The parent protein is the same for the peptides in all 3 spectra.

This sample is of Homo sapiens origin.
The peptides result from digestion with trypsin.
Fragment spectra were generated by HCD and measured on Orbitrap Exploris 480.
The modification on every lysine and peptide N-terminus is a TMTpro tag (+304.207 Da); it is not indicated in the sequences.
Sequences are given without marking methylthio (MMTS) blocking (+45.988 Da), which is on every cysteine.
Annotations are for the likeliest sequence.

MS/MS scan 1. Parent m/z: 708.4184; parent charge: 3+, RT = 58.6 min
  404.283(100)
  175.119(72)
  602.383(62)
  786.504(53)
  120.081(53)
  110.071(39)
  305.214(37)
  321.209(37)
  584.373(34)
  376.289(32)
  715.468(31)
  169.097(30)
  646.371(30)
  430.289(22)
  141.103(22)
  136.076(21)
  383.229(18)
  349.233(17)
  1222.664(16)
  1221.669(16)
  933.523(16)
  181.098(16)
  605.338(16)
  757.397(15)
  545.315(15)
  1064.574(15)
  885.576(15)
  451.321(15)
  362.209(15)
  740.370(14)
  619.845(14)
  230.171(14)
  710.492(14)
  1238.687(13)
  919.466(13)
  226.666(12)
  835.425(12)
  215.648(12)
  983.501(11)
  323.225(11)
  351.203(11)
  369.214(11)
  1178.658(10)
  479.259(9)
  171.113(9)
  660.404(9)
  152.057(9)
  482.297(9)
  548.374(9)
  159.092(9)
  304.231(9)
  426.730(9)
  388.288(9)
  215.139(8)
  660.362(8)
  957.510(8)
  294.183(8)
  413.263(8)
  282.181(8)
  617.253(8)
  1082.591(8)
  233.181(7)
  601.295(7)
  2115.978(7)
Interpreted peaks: 141.103: int. PA-CO, 169.097: int. PA, 171.113: int. AV, 175.119: y1, 215.139: int. TL, 215.648: y3++, 282.181: int. PAI, 305.214: whole tag, 369.214: int. PAIS, 376.289: a1, 383.229: int. PTLA, 404.283: b1, 413.263: y3-NH3, 430.289: y3, 479.259: y8++, 482.297: int. PTLAV, 545.315: y4, 584.373: b3-H2O, 602.383: b3, 619.845: y11++, 715.468: b4, 740.370: y6-NH3, 757.397: y6, 786.504: b5, 885.576: b6, 957.510: y8, 1221.669: y11-NH3, 1222.664: y11-NH3 M+1, 1238.687: y11
Top candidate: VPTLAVPAISLPDDVRR
Certainty: very strong
Not ruled out: none found

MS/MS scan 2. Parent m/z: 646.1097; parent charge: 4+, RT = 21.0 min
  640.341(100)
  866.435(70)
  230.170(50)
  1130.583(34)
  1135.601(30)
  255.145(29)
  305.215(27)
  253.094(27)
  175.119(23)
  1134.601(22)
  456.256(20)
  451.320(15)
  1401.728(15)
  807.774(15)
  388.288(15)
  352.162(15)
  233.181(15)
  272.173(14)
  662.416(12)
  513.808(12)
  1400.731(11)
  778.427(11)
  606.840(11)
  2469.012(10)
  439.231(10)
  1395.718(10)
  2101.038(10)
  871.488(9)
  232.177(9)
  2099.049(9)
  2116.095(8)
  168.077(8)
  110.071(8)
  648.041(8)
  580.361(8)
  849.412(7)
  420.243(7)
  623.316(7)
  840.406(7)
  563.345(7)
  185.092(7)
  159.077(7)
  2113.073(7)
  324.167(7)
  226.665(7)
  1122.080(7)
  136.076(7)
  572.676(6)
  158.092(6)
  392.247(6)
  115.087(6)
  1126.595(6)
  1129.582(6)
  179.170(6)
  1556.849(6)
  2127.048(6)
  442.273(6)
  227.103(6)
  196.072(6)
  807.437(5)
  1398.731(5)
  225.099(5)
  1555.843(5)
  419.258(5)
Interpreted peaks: 158.092: y1-NH3, 175.119: y1, 255.145: y2-NH3, 272.173: y2, 305.215: whole tag, 392.247: b1, 439.231: y4-NH3, 456.256: y4, 513.808: b4++, 572.676: b8+++, 606.840: b6++, 623.316: y6-NH3, 640.341: y6, 648.041: b10+++, 778.427: y12++, 849.412: y8-NH3, 866.435: y8, 1555.843: y12, 1556.849: y12 M+1
Top candidate: SKSDGEAKPEPSPSPR
Certainty: very strong
Not ruled out: none found

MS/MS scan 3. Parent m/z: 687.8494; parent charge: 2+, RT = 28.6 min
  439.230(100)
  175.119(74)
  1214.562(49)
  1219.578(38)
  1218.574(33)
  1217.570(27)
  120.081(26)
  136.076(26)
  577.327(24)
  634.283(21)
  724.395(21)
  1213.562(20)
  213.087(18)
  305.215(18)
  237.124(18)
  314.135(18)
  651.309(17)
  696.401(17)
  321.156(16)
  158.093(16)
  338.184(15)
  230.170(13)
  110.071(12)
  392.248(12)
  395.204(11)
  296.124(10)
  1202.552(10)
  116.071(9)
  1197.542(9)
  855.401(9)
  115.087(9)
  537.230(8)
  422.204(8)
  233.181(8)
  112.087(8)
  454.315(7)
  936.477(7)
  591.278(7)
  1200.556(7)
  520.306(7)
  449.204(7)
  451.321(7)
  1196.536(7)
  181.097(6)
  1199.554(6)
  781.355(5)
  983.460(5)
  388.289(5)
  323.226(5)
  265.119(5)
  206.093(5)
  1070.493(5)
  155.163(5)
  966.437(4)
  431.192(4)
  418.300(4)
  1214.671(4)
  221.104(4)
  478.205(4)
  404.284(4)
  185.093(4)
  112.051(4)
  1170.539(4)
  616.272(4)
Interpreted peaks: 112.087: imm(R-NH3), 120.081: imm(F), 136.076: imm(Y), 158.093: y1-NH3, 175.119: y1, 185.093: int. PD-CO, 213.087: int. PD, 237.124: int. TY-CO, 265.119: int. TY, 296.124: int. PDT-H2O, 305.215: whole tag, 314.135: int. PDT, 321.156: y2-NH3, 338.184: y2, 392.248: b1, 422.204: y3-NH3, 439.230: y3, 520.306: b2, 537.230: y4-NH3, 577.327: b3, 634.283: y5-NH3, 651.309: y5, 696.401: a4, 724.395: b4, 781.355: y6-NH3, 855.401: y7, 936.477: b6, 966.437: y8-NH3, 983.460: y8
Top candidate: SQGFPDTYR
Certainty: very strong
Not ruled out: none found

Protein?
DNA (cytosine-5)-methyltransferase 1 (DNMT1, P26358).